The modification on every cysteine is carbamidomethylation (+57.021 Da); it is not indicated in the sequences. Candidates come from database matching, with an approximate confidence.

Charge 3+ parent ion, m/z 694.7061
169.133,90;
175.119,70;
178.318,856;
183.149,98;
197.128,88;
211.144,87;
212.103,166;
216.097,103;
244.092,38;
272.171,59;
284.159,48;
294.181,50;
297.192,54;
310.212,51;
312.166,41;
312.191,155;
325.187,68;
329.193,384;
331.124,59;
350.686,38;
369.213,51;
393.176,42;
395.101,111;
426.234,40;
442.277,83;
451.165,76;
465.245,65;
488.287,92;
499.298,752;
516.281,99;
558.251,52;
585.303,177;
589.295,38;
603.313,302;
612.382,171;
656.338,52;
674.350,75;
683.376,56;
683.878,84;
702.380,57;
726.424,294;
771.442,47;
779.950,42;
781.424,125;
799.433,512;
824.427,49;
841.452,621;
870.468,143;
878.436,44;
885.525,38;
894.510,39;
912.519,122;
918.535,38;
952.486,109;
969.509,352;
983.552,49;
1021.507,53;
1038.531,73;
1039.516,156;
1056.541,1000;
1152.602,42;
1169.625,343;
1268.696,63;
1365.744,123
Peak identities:
169.133,int. PV-CO
175.119,y1
183.149,int. PL-CO
197.128,int. PV
211.144,int. PL
212.103,b2
216.097,int. SQ
244.092,int. QD
272.171,y2
284.159,int. SPV
294.181,int. PLT-H2O
297.192,a3
310.212,int. PVI
312.166,y3-NH3
312.191,int. PLT
325.187,b3
329.193,y3
331.124,int. SQD
369.213,int. PLTG
393.176,int. TGFS
426.234,b4
442.277,y4
465.245,b5-H2O
499.298,y5
516.281,int. PLTGF
603.313,int. PLTGFS
612.382,y6
683.376,y13++
683.878,y13++ M+1
726.424,y7
824.427,y8-NH3
841.452,y8
952.486,y9-NH3
969.509,y9
1038.531,y10-H2O
1039.516,y10-NH3
1056.541,y10
1152.602,y11-NH3
1169.625,y11
1268.696,y12
1365.744,y13
Likeliest peptide: (+43.01)-APLTGFSPVISQDNIGLGPR 80%

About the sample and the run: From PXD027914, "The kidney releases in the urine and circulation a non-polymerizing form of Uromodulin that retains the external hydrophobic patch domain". Sample details: organism: Homo sapiens; method: Orbitrap Fusion Lumos, trypsin digest, EThcD. Proteins were cut into peptides with trypsin. Peptides were fragmented with HCD.